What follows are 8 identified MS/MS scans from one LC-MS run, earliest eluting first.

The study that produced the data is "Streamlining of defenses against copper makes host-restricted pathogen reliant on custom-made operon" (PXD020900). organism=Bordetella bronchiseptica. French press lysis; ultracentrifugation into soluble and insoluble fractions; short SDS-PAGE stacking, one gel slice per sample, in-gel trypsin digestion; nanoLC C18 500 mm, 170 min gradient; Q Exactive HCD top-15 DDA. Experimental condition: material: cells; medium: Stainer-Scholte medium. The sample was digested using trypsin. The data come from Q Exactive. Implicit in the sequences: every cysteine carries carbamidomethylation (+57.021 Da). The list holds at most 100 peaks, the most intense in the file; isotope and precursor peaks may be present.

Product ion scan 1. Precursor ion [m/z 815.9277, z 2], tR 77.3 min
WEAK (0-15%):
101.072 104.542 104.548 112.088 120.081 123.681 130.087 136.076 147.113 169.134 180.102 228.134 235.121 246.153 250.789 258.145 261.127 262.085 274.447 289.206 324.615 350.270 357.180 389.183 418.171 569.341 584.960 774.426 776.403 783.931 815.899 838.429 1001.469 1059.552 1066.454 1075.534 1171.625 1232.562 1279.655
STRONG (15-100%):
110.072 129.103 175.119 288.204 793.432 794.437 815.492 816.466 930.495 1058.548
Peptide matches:
  LM(ox)QALGAHPHVGDIR [near certain, 99%]
Bonds covered: 8 of 14
Protein's organism: Bordetella bronchiseptica
Ions assigned: imm. Q 101.072, imm. H 110.072, imm. R-NH3 112.088, y1 175.119, internal-HP 235.121, b2 261.127, y2 288.204, y2 iso1 289.206, b3 389.183, b8-CH4SO 774.426, y7-NH3 776.403, p-CH4SO++ 783.931, y7 793.432, y7 iso1 794.437, b8 838.429, y8 930.495, y10 1058.548, y10 iso1 1059.552, b11 1171.625, b13-CH4SO 1279.655

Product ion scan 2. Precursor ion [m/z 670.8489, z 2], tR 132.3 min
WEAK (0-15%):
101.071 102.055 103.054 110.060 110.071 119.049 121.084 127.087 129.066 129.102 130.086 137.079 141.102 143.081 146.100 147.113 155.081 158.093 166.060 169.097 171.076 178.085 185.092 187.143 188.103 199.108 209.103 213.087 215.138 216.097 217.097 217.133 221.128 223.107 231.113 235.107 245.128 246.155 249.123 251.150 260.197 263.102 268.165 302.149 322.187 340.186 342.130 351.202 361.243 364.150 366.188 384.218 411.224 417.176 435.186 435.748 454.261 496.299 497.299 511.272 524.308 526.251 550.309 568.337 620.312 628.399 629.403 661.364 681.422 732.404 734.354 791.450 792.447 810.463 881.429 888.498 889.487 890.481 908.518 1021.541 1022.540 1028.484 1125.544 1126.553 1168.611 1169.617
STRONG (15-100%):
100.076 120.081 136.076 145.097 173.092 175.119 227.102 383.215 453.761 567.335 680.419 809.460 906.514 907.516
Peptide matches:
  ATFDPELALHAR [near certain, 99%]
Bonds covered: 10 of 11
Protein's organism: Bordetella bronchiseptica
Ions assigned: imm. E 102.055, imm. H 110.071, imm. F 120.081, imm. F iso1 121.084, a2 145.097, a2 iso1 146.100, b2-H2O 155.081, y1-NH3 158.093, b2 173.092, y1 175.119, internal-DP-CO 185.092, internal-PE-CO 199.108, internal-HA 209.103, internal-DP 213.087, internal-TF-CO 221.128, internal-PE 227.102, internal-TF-H2O 231.113, internal-FD-CO 235.107, y2 246.155, internal-TF 249.123, internal-LH 251.150, internal-FD 263.102, b3-H2O 302.149, internal-ALH 322.187, internal-PEL 340.186, internal-DPE 342.130, internal-TFD 364.150, y3-NH3 366.188, y3 383.215, y3 iso1 384.218, internal-PELA 411.224, b4-H2O 417.176, b4 435.186, y8++ 453.761, y8++ iso1 454.261, y4 496.299, y4 iso1 497.299, y9++ 511.272, internal-PELAL 524.308, y5-NH3 550.309, y5 567.335, y5 iso1 568.337, internal-PELALH 661.364, y6 680.419, y6 iso1 681.422, y7-H2O 791.450, y7-H2O iso1 792.447, y7 809.460, y7 iso1 810.463, y8-H2O 888.498, y8-NH3 889.487, y8 906.514, y8 iso1 907.516, y8 iso2 908.518, y9 1021.541, y9 iso1 1022.540, y10 1168.611, y10 iso1 1169.617

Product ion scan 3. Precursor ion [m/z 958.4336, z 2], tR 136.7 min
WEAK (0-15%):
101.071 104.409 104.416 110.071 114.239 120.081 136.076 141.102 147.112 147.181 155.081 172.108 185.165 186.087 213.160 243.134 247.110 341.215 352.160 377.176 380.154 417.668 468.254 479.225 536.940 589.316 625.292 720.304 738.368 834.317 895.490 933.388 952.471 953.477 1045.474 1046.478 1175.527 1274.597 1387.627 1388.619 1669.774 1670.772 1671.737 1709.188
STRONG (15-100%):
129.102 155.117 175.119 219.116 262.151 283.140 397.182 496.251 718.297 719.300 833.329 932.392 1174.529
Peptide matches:
  M(ox)VPGQNVEIVDPEDDSR [near certain, 99%]
Bonds covered: 10 of 16
Protein's organism: Bordetella bronchiseptica
Ions assigned: imm. Q 101.071, internal-PG 155.081, y1 175.119, internal-IV-CO 185.165, internal-GQ 186.087, internal-IV 213.160, a2 219.116, internal-EI 243.134, b2 247.110, y2 262.151, internal-PGQ 283.140, y3 377.176, internal-PGQN 397.182, internal-PGQNV 496.251, internal-PGQNVE 625.292, y6 718.297, y6 iso1 719.300, y6 iso2 720.304, y7 833.329, y8 932.392, y8 iso1 933.388, y9 1045.474, y9 iso1 1046.478, y10 1174.529, y10 iso1 1175.527, y12 1387.627, y12 iso1 1388.619, y15 1669.774, y15 iso1 1670.772

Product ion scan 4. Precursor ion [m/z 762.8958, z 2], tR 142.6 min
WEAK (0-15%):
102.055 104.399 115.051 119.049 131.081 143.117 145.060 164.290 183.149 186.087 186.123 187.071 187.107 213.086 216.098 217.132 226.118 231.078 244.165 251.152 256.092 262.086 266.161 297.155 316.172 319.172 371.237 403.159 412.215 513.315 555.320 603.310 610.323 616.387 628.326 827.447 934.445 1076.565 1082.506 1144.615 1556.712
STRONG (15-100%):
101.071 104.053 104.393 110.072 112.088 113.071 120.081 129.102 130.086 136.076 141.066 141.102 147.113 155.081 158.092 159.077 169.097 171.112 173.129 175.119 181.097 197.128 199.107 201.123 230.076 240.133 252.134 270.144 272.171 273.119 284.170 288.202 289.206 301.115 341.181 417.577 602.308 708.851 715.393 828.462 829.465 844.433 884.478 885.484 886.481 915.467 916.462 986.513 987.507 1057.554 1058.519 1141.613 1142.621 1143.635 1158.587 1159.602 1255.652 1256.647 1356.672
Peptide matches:
  APTPTAAAELACVPR [near certain, 99%]
Bonds covered: 12 of 14
Protein's organism: Bordetella bronchiseptica
Ions assigned: imm. E 102.055, imm. R-NH3 112.088, a2 141.102, y1-NH3 158.092, b2 169.097, y1 175.119, b3-H2O 252.134, b3 270.144, y2 272.171, internal-PTAA 341.181, y3 371.237, y5 602.308, y5 iso1 603.310, b7 610.323, y12++ 628.326, y6 715.393, y7 844.433, y8 915.467, y8 iso1 916.462, y9 986.513, y9 iso1 987.507, y10 1057.554, y11 1158.587, y12 1255.652, y12 iso1 1256.647, y13 1356.672

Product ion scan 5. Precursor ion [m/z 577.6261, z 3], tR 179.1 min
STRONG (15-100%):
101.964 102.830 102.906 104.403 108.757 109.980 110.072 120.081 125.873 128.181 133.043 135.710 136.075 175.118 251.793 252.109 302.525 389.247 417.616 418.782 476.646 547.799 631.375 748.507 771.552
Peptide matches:
  NHQGYLNLCELLTR [very likely, 90%]
Bonds covered: 4 of 13
Protein's organism: Bordetella bronchiseptica
Ions assigned: imm. H 110.072, imm. C(cam) 133.043, imm. Y 136.075, y1 175.118, b2 252.109, y3 389.247, y5 631.375

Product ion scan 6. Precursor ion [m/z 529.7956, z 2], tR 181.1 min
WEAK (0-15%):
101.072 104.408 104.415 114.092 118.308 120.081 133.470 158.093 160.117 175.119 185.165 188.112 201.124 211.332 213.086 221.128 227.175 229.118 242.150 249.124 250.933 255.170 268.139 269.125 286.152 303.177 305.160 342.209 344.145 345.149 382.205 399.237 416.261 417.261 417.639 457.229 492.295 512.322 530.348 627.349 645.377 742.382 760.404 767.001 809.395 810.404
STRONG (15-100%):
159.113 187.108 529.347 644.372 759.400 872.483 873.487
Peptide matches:
  SVIDDLLQR [near certain, 99%]
Bonds covered: 6 of 8
Protein's organism: Bordetella bronchiseptica
Ions assigned: imm. Q 101.072, y1-NH3 158.093, a2 159.113, a2 iso1 160.117, y1 175.119, b2 187.108, b2 iso1 188.112, internal-ID-CO 201.124, internal-LL 227.175, internal-ID 229.118, internal-LQ 242.150, y2-NH3 286.152, y2 303.177, internal-IDD 344.145, internal-IDD iso1 345.149, y3-NH3 399.237, y3 416.261, y3 iso1 417.261, internal-IDDL 457.229, y4-NH3 512.322, y5-NH3 627.349, y5 644.372, y5 iso1 645.377, y6 759.400, y6 iso1 760.404, y7 872.483, y7 iso1 873.487

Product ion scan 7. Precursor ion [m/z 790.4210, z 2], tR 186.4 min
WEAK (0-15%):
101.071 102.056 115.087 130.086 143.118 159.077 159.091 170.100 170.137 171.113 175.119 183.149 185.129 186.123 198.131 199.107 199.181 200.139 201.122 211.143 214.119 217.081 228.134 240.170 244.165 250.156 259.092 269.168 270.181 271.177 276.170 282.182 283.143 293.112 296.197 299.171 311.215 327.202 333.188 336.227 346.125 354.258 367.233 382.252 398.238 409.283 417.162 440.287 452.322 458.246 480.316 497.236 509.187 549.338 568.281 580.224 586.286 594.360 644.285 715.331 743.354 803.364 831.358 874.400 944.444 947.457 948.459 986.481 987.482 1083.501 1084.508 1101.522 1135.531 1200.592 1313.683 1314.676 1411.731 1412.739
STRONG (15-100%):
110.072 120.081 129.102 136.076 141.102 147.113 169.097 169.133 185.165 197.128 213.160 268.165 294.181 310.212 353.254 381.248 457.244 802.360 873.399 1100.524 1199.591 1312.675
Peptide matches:
  APVIVNLASEEYFK [near certain, 99%]
Bonds covered: 12 of 13
Protein's organism: Bordetella bronchiseptica
Ions assigned: imm. E 102.056, imm. F 120.081, y1-H2O 129.102, y1-NH3 130.086, imm. Y 136.076, a2 141.102, y1 147.113, internal-AS 159.077, b2 169.097, internal-PV-CO 169.133, b2 iso1 170.100, internal-PV-CO iso1 170.137, internal-LA 185.129, internal-VI-CO 185.165, internal-VN-CO 186.123, internal-PV 197.128, internal-PV iso1 198.131, internal-NL-CO 200.139, internal-VI 213.160, internal-VN 214.119, internal-SE 217.081, internal-NL 228.134, a3 240.170, b3-H2O 250.156, internal-EE 259.092, b3 268.165, b3 iso1 269.168, y2-H2O 276.170, internal-EY 293.112, y2 294.181, internal-NLA 299.171, internal-PVI 310.212, internal-PVI iso1 311.215, internal-IVN 327.202, internal-SEE 346.125, a4 353.254, a4 iso1 354.258, b4 381.248, b4 iso1 382.252, internal-VNLA 398.238, internal-PVIV 409.283, internal-ASEE 417.162, internal-IVNL 440.287, a5 452.322, y3 457.244, y3 iso1 458.246, b5 480.316, internal-SEEY 509.187, y4-H2O 568.281, y4 586.286, b6 594.360, y5 715.331, y6 802.360, y6 iso1 803.364, y7 873.399, y7 iso1 874.400, y8 986.481, y8 iso1 987.482, y9-NH3 1083.501, y9-NH3 iso1 1084.508, y9 1100.524, y9 iso1 1101.522, y10 1199.591, y10 iso1 1200.592, y11 1312.675, y11 iso1 1313.683, y11 iso2 1314.676

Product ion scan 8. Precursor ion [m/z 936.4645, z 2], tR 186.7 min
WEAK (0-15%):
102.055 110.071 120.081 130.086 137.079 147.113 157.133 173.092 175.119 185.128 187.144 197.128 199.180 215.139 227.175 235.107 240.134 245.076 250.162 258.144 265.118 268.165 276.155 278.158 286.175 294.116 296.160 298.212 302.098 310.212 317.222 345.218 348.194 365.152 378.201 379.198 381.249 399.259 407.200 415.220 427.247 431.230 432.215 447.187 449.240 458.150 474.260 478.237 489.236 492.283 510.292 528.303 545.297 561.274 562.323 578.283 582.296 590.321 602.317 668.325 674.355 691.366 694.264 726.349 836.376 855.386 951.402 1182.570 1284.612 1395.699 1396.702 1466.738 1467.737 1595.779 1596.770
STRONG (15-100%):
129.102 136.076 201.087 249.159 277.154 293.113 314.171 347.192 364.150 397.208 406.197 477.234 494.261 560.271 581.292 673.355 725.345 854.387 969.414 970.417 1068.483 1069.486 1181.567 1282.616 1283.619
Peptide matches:
  IYEALTLVDEGSSFAEK [near certain, 99%]
Bonds covered: 15 of 16
Protein's organism: Bordetella bronchiseptica
Ions assigned: imm. E 102.055, imm. F 120.081, y1-H2O 129.102, y1-NH3 130.086, imm. Y 136.076, imm. Y iso1 137.079, y1 147.113, internal-AL-CO 157.133, internal-EA-CO 173.092, internal-AL 185.128, internal-LT-CO 187.144, internal-LT-H2O 197.128, internal-EA 201.087, internal-LT 215.139, internal-SF 235.107, internal-DE 245.076, a2 249.159, a2 iso1 250.162, y2-H2O 258.144, internal-YE-CO 265.118, internal-ALT-H2O 268.165, y2 276.155, b2 277.154, b2 iso1 278.158, internal-ALT 286.175, internal-YE 293.113, internal-YE iso1 294.116, internal-EAL-H2O 296.160, internal-DEG 302.098, internal-EAL 314.171, y3 347.192, y3 iso1 348.194, internal-YEA 364.150, internal-YEA iso1 365.152, a3 378.201, internal-ALTL 399.259, b3 406.197, b3 iso1 407.200, internal-EALT 415.220, a4 449.240, b4 477.234, b4 iso1 478.237, y4 494.261, a5 562.323, y5 581.292, y5 iso1 582.296, b5 590.321, y6 668.325, b6-H2O 673.355, b6-H2O iso1 674.355, b6 691.366, y7 725.345, y7 iso1 726.349, y8-H2O 836.376, y8 854.387, y8 iso1 855.386, y9-H2O 951.402, y9 969.414, y9 iso1 970.417, y10 1068.483, y10 iso1 1069.486, y11 1181.567, y11 iso1 1182.570, y12 1282.616, y12 iso1 1283.619, y12 iso2 1284.612, y13 1395.699, y13 iso1 1396.702, y14 1466.738, y14 iso1 1467.737, y15 1595.779, y15 iso1 1596.770